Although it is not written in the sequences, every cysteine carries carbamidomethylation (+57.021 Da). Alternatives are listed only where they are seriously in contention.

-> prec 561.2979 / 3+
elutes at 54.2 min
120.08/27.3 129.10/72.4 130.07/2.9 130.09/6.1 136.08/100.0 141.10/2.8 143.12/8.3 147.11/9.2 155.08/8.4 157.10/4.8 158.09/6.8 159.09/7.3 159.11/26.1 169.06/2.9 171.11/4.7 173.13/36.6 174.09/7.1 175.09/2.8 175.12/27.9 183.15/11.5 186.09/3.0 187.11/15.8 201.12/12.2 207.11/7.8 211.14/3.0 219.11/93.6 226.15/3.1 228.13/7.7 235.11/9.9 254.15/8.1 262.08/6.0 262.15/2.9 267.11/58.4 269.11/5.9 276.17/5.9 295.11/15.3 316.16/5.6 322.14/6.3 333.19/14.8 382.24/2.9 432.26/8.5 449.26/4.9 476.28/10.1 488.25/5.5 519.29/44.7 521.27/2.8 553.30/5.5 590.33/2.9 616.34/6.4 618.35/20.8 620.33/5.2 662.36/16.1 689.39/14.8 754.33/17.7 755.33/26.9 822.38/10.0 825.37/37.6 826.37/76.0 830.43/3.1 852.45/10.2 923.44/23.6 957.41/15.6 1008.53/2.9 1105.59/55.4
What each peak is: 175.12 = y1 +R; 333.19 = y3 +TG; 432.26 = y4 +V; 519.29 = y5 +S; 618.35 = y6 +V; 689.39 = y7 +A; 852.45 = y8 +Y; 1105.59 = y11 +PGV; 553.30 = y11++; 187.11 = b2 +VS; 830.43 = b8; 158.09 = y1-NH3; 316.16 = y3-NH3; 488.25 = b9-H2O++; 159.11 = a2; 254.15 = internal PGV; 382.24 = internal KPGV; 120.08 = imm. F; 136.08 = imm. Y
Assignment: VSN(deam)FKPGVYAVSVTGR, 0.95
Mods: deamidation on N3 | Theoretical neutral mass: 1680.8835 Da | Precursor error: -6.9 ppm | Intensity explained: 37% | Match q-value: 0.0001 | Precursor neutral mass: 1680.872 Da

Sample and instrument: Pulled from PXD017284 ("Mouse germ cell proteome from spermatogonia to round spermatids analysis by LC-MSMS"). In terms of species, the sample is from Mus musculus. Lysis in urea/thiourea/SDS buffer, DTT reduction, IAM alkylation, trypsin digestion; high-pH reversed-phase fractionation into five fractions; Ultimate 3000 nanoLC with Q Exactive HF data-dependent MS/MS. The sample: material: male germ cells; fraction: fraction 5. Digested with trypsin. The instrument was Q Exactive HF, and the fragmentation method was HCD.